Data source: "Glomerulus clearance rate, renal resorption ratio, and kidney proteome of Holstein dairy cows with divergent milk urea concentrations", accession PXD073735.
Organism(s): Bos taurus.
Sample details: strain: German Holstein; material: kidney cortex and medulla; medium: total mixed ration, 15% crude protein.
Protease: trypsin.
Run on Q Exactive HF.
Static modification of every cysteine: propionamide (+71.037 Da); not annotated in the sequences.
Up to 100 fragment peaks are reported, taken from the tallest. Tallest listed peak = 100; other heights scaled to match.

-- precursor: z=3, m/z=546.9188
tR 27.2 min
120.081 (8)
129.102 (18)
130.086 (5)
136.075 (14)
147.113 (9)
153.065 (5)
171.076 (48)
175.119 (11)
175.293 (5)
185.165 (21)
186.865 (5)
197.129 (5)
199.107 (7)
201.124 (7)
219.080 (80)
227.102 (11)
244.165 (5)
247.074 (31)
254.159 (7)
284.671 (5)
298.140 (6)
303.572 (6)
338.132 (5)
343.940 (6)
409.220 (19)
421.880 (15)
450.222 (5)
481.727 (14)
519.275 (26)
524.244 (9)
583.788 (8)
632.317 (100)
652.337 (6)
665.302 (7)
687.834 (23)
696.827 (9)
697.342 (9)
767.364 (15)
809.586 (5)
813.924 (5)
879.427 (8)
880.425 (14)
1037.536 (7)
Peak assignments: 175.119: y1, 409.220: y3, 524.244: y4, 652.337: y5, 767.364: y6, 1037.536: y9, 519.275: y9++, 583.788: y10++, 632.317: y11++, 421.880: y11+++, 247.074: b2, 687.834: y12-H2O++, 219.080: a2, 199.107: EP-CO internal, 227.102: EP internal, 298.140: PEA internal, 120.081: imm. F
Candidates:
#1 DMEPEAAKDKDSFR [99%]
Modified residues: none
Elemental formula: C68H107N19O26S
Calculated mass: 1637.7355 Da
Mass error: -0.6 ppm
Explained intensity: 60%
Cleavages seen: 9 of 13
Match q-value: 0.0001
Protein: Inositol oxygenase (MIOX, A7MBE4)
Protein positions: 16-29
Neutral mass: 1637.735 Da
Residues whose order the peaks leave open: D1-M2, A6-K8, S12-F13